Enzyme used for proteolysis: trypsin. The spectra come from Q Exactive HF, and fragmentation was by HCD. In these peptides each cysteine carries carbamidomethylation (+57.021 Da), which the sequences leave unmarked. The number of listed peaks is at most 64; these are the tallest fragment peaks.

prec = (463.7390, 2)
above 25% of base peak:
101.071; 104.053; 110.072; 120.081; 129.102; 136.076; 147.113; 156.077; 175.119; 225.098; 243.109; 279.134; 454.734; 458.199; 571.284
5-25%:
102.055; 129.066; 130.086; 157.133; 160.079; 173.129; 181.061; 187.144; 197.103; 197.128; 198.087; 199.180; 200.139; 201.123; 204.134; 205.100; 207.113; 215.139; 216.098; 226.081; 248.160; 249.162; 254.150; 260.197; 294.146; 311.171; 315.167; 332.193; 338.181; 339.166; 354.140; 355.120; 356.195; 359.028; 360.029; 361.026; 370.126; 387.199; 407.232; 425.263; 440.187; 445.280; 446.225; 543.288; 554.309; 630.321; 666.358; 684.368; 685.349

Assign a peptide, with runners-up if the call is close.
  QNLLSQSH (0.98)

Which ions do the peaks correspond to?
156.077 is y(1); 243.109 is b(2); 458.199 is y(4); 110.072 is immonium H; 225.098 is b(2)-H2O; 571.284 is y(5); 101.071 is a(1); 454.734 is parent-H2O^2; 339.166 is b(3)-NH3; 226.081 is b(2)-NH3; 338.181 is b(3)-H2O; 684.368 is b(6); 354.140 is y(3)-NH3; 356.195 is b(3); 666.358 is b(6)-H2O; 440.187 is y(4)-H2O

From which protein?
Spectrin beta chain, non-erythrocytic 1 (SPTBN1, Q01082), residues 1162 to 1169.

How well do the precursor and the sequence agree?
+1.8 ppm, based on a calculated m/z of 463.7381.